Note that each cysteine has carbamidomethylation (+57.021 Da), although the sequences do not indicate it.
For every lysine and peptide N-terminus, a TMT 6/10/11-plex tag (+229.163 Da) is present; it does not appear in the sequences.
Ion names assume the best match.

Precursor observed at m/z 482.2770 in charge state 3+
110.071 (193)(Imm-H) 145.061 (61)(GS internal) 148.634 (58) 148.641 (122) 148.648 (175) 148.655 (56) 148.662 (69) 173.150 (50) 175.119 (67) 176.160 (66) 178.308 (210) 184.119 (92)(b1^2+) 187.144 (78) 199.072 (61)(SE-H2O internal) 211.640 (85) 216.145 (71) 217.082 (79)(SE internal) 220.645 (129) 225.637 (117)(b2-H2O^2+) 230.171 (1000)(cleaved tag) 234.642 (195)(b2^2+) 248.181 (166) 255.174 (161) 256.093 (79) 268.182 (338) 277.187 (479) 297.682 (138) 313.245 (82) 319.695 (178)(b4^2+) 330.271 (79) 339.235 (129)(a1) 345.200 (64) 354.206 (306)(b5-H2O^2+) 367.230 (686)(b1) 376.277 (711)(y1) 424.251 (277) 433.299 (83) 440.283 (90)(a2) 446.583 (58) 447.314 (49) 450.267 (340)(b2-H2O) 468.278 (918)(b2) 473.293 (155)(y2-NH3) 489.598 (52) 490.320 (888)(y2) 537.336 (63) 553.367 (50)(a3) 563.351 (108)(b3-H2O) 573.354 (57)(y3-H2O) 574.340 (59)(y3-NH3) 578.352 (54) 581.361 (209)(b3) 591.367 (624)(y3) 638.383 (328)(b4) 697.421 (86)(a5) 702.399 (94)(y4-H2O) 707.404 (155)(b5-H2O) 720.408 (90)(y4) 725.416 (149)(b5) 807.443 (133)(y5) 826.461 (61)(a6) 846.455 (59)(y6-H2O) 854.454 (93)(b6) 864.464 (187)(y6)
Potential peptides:
#1 HTIGSETNK (firm)
Precursor error: +0.3 ppm | Bonds covered: 8 of 8 | Observed mass: 1443.809 Da | Stretches of unproven order: none

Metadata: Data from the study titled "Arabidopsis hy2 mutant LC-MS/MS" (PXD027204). Sample source (organism): Arabidopsis thaliana. Enzyme: trypsin. Spectra were acquired by HCD fragmentation; the instrument was Orbitrap Fusion Lumos.